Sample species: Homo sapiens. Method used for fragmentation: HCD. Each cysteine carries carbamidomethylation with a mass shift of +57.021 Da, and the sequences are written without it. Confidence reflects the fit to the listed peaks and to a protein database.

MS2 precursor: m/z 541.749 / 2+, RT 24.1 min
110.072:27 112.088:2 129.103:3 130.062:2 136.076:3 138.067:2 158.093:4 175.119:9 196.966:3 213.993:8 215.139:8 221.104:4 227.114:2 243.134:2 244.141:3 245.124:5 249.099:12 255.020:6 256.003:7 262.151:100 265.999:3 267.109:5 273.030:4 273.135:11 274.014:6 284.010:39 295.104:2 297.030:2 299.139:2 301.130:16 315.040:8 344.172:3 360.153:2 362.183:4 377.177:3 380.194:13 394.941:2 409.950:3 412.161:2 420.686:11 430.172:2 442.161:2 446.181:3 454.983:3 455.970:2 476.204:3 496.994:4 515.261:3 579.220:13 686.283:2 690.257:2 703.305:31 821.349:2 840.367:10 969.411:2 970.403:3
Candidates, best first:
1. IEHYYDSR: 99%
Elemental formula: C48H67N13O16 | Monoisotopic mass: 1081.4829 Da | Bonds covered: 6 of 7 | Protein match: TBC1 domain family member 22A (TBC1D22A, Q8WUA7) | Taxon: Homo sapiens
Assigned peaks: 110.072 (H immonium), 112.088 (R-NH3 immonium), 136.076 (Y immonium), 158.093 (y1-NH3), 175.119 (y1), 215.139 (a2), 243.134 (b2), 244.141 (y2-H2O), 245.124 (y2-NH3), 249.099 (int(EH-H2O)), 262.151 (y2), 267.109 (int(EH)), 273.135 (int(HY-CO)), 301.130 (int(HY)), 360.153 (y3-NH3), 362.183 (b3-H2O), 377.177 (y3), 380.194 (b3), 412.161 (int(EHY-H2O)), 420.686 (y6 2+), 430.172 (int(EHY)), 442.161 (int(YYD)), 476.204 (y7-H2O 2+), 579.220 (int(HYYD)), 686.283 (y5-NH3), 703.305 (y5), 821.349 (b6), 840.367 (y6), 969.411 (y7)